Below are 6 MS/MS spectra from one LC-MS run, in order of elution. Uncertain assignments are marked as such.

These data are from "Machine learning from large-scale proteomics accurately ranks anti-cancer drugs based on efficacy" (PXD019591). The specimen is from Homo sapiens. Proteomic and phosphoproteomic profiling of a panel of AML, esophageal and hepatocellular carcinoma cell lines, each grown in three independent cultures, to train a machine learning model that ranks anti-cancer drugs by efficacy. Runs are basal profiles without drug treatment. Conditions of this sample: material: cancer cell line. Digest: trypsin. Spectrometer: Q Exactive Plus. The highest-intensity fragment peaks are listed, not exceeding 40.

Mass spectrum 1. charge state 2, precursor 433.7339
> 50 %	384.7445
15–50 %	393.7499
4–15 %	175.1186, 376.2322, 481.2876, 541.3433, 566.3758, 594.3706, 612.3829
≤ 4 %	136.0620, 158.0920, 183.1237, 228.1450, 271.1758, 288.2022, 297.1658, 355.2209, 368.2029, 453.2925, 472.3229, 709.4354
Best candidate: RAS[Phospho]AILR
P(correct): 98%
Alternative assignments: none
Matched peaks: precursor-H3PO4^2+ = 384.7445 | y1 = 175.1186 | y6-H3PO4 = 612.3829 | b5-H3PO4 = 481.2876 | b6-H3PO4 = 594.3706 | y5-H3PO4 = 541.3433 | y4 = 472.3229 | b3-H3PO4 = 297.1658 | y1-NH3 = 158.0920 | y2-NH3 = 271.1758 | b4-H3PO4 = 368.2029 | b2 = 228.1450 | y2 = 288.2022

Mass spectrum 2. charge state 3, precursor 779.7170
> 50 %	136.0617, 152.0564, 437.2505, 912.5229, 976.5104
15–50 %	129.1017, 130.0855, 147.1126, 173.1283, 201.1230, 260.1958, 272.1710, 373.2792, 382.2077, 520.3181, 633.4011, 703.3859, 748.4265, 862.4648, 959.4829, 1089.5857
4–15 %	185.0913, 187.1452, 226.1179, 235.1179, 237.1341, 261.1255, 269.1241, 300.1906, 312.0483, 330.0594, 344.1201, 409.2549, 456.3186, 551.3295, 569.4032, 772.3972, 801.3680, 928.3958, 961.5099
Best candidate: no reliable match

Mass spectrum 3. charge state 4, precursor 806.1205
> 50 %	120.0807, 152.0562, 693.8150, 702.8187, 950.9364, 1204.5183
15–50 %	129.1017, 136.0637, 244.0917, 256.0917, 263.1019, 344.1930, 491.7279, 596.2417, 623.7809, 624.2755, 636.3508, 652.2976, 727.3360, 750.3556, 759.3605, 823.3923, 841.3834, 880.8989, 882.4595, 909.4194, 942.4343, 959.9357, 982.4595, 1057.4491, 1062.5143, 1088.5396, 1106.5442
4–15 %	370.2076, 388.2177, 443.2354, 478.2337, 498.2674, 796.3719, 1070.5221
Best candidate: KGDVVHC[Carbamidomethyl]WYTGTLQDGTVFDTNIQTS[Phospho]AK
P(correct): 80%
Alternative assignments: KGDVVHC[Carbamidomethyl]WYTGTLQDGTVFDTNIQT[Phospho]SAK, probability 20%
The site of the modification is ambiguous.
Matched peaks (top candidate): b12-H2O^2+ = 693.8150 | b12^2+ = 702.8187 | y10 = 1204.5183 | imm. F = 120.0807 | b17-H2O^2+ = 950.9364 | b14^2+ = 823.3923 | y9 = 1057.4491 | y8 = 942.4343 | b13^2+ = 759.3605 | b11^2+ = 652.2976 | b6 = 636.3508 | y10-H3PO4 = 1106.5442 | b13-H2O^2+ = 750.3556 | y1-H2O = 129.1017 | b16^2+ = 909.4194 | y5-H2O = 596.2417 | b15^2+ = 880.8989 | b8^2+ = 491.7279 | y6 = 727.3360 | b10^2+ = 623.7809 | int QD = 244.0917 | b8 = 982.4595 | y7 = 841.3834 | b17^2+ = 959.9357 | int FD = 263.1019 | y4-H3PO4 = 388.2177 | b7 = 796.3719

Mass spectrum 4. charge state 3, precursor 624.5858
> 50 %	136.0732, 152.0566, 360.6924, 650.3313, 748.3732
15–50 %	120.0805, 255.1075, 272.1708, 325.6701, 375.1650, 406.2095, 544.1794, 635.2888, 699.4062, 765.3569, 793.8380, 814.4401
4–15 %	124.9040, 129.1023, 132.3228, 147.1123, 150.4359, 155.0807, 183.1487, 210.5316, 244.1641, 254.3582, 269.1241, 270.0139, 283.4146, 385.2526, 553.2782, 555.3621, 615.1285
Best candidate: DRPQS[Phospho]S[Phospho]IYDPFAGMK
P(correct): 55%
Alternative assignments: DRPQSS[Phospho]IY[Phospho]DPFAGMK, probability 20%; DRPQS[Phospho]SIY[Phospho]DPFAGMK, probability 15%
The site of the modification is ambiguous.
Matched peaks (top candidate): y6 = 650.3313 | imm. Y = 136.0732 | y6^2+ = 325.6701 | y7 = 765.3569 | imm. F = 120.0805 | b2-NH3 = 255.1075 | y4 = 406.2095 | y1 = 147.1123 | y1-H2O = 129.1023 | y5 = 553.2782

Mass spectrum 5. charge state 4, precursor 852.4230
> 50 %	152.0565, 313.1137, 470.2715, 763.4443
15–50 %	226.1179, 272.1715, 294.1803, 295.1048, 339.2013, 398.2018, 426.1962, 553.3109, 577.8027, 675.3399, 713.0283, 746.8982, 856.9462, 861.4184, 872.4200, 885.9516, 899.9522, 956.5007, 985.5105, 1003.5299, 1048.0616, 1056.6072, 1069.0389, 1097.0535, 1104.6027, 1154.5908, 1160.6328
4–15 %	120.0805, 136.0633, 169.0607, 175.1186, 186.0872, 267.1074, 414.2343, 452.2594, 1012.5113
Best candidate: QGSGLFSNVLISGHGPGAHPQLPLT[Phospho]PLT[Phospho]PTPR
P(correct): 85%
Alternative assignments: none
Matched peaks: y4 = 470.2715 | y7-H3PO4 = 763.4443 | b4-NH3 = 313.1137 | y7 = 861.4184 | y10-H3PO4 = 1154.5908 | y21-H3PO4^2+ = 1097.0535 | y18-H3PO4^2+ = 956.5007 | y2 = 272.1715 | b5-NH3 = 426.1962 | int PQ = 226.1179 | b10 = 1003.5299 | b10-H2O = 985.5105 | y13-H3PO4^2+ = 746.8982 | int PQL = 339.2013 | y5-H3PO4 = 553.3109 | int LT[Phospho] = 295.1048 | b9-H2O = 872.4200 | b22-H2O^2+ = 1069.0389 | y10-H3PO4^2+ = 577.8027 | b2 = 186.0872 | y4-H2O = 452.2594 | imm. F = 120.0805 | b2-NH3 = 169.0607 | b21-H2O^2+ = 1012.5113 | int SNVL = 414.2343 | y1 = 175.1186

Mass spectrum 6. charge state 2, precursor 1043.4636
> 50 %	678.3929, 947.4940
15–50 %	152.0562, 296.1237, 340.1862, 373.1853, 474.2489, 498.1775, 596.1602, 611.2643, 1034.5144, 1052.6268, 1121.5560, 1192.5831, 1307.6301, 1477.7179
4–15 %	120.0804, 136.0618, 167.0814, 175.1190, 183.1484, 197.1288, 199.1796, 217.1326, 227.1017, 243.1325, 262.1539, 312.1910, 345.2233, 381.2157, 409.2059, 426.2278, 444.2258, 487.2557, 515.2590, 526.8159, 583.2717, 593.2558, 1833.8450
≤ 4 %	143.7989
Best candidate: IEDYFHC[Carbamidomethyl]KITNVHS[Phospho]SR
P(correct): 55%
Alternative assignments: IEDYFHC[Carbamidomethyl]KIT[Phospho]NVHSSR, probability 5%
The site of the modification is ambiguous.
Matched peaks (top candidate): y9 = 1121.5560 | b10 = 1307.6301 | y1 = 175.1190 | b2 = 243.1325 | imm. F = 120.0804 | y2 = 262.1539